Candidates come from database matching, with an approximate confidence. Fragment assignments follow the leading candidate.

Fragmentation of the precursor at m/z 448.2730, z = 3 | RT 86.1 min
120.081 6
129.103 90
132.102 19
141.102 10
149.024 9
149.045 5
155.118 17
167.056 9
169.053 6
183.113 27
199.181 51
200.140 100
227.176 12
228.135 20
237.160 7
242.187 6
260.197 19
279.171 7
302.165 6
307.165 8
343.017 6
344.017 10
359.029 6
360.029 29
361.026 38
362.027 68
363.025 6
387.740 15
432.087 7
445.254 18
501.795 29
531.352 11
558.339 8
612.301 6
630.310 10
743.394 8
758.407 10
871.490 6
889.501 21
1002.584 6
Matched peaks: 132.102 (y1); 260.197 (y2); 531.352 (y5); 387.740 (y7(2+)); 889.501 (y8); 445.254 (y8(2+)); 1002.584 (y9); 501.795 (y9(2+)); 558.339 (y10(2+)); 228.135 (b2); 242.187 (y2-H2O); 871.490 (y8-H2O); 200.140 (a2)
Top hit: NLLIDDKGTIKL
Match confidence: secure, 99%
Close rivals: n/a
Mods: none
Formula: C60H107N15O19
Theoretical neutral mass: 1341.7868 Da
Precursor mass error: +7.7 ppm
Bond coverage: 7 of 11
Protein match: Cyclin-dependent kinase 1 (CDK1, P06493)
Residues: 133-144
Organism: Homo sapiens
Observed mass: 1341.797 Da

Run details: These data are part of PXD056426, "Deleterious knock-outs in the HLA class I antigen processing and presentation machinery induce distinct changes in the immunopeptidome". Species sampled: Homo sapiens. The sample: strain: HAP1; material: cultured cells; extract: HLA class I immunopeptides (W6/32 immunoprecipitation). Sample preparation did not include digestion with a protease. The measurements used Q Exactive HF as the mass spectrometer and HCD for fragmentation.